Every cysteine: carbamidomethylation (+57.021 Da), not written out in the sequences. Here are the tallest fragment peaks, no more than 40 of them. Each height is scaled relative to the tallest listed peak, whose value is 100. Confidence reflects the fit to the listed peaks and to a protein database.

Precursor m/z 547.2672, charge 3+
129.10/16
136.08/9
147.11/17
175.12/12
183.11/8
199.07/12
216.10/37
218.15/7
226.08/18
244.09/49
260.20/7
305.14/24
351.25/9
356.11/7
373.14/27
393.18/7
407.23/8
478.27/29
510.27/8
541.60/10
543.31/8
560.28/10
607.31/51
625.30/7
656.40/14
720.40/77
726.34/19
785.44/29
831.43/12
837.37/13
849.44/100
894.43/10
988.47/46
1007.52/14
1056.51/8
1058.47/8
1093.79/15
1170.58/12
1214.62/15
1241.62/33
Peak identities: y1 +K at 147.11; y2 +A at 218.15; y1-18 at 129.10; b6-18 at 510.27; precursor-17^3 at 541.60
Rank 1: QVGSGVTTDQVQAEAK with a sodium ion in place of a proton (+21.982 Da) (unlocalised) - 40%
Precursor neutral mass: 1638.780 Da

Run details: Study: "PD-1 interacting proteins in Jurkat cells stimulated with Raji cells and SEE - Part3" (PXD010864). Organism of origin: Homo sapiens. Recorded for this sample: strain: Jurkat T cells with Raji B cells; material: cell lysate; extract: Strep-Tactin affinity purification of PD-1 complexes. Proteolytic enzyme: trypsin. The instrument was Orbitrap Fusion Lumos. The peak lists were processed by MaxQuant, which moves fragments of known charge to their 1+ m/z.